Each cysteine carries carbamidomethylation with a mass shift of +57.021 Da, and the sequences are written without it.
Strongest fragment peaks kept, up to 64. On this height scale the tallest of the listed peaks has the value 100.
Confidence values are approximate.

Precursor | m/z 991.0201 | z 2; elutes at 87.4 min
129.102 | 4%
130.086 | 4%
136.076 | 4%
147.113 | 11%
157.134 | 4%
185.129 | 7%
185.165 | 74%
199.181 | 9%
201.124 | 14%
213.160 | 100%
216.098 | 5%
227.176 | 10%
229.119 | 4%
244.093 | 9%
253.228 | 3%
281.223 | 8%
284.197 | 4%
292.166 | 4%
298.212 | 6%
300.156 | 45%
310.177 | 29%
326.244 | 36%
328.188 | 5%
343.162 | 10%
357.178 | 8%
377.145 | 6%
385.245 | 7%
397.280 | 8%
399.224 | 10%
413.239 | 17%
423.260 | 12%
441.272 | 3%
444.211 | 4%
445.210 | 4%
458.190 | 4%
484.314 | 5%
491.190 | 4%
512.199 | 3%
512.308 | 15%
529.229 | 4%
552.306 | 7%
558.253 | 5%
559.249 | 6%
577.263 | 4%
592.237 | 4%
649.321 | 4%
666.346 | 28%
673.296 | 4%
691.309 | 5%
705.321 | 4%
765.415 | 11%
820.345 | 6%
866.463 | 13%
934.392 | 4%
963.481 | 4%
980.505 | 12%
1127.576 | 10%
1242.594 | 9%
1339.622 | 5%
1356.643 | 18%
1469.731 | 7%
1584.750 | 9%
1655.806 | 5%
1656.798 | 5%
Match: VLLADINDFNTVNEIYK
Match confidence: confident, 99%
Elemental formula: C90H141N21O29
Calculated mass: 1980.0204 Da
Measured neutral mass: 1980.026 Da
Order not shown by the fragments: V1-L2
Ion assignments: 147.113 -> y1+, 310.177 -> y2+, 423.260 -> y3+, 552.306 -> y4+, 666.346 -> y5+, 765.415 -> y6+, 866.463 -> y7+, 980.505 -> y8+, 1127.576 -> y9+, 1242.594 -> y10+, 1356.643 -> y11+, 1469.731 -> y12+, 1584.750 -> y13+, 1655.806 -> y14+, 213.160 -> b2+, 326.244 -> b3+, 397.280 -> b4+, 512.308 -> b5+, 129.102 -> y1-H2O+, 130.086 -> y1-NH3+, 292.166 -> y2-H2O+, 649.321 -> y5-NH3+, 963.481 -> y8-NH3+, 1339.622 -> y11-NH3+, 185.165 -> a2+, 484.314 -> a5+, 157.134 -> LA-CO internal, 185.129 -> LA internal, 199.181 -> LL-CO internal, 201.124 -> TV internal, 216.098 -> NT internal, 227.176 -> LL internal, 229.119 -> DI internal, 244.093 -> NE internal, 298.212 -> LLA internal, 300.156 -> LAD internal, 343.162 -> DIN internal, 357.178 -> NEI internal, 377.145 -> NDF internal, 413.239 -> LLAD internal, 444.211 -> TVNE internal, 458.190 -> DIND internal, 491.190 -> NDFN internal, 136.076 -> immonium Y, 1656.798 -> y14+ M+1

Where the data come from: The analysed material came from Homo sapiens. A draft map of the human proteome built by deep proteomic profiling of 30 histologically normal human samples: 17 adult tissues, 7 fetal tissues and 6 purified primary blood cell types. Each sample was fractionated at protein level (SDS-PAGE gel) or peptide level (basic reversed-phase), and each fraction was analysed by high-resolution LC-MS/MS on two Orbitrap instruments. How were the ions fragmented? By HCD.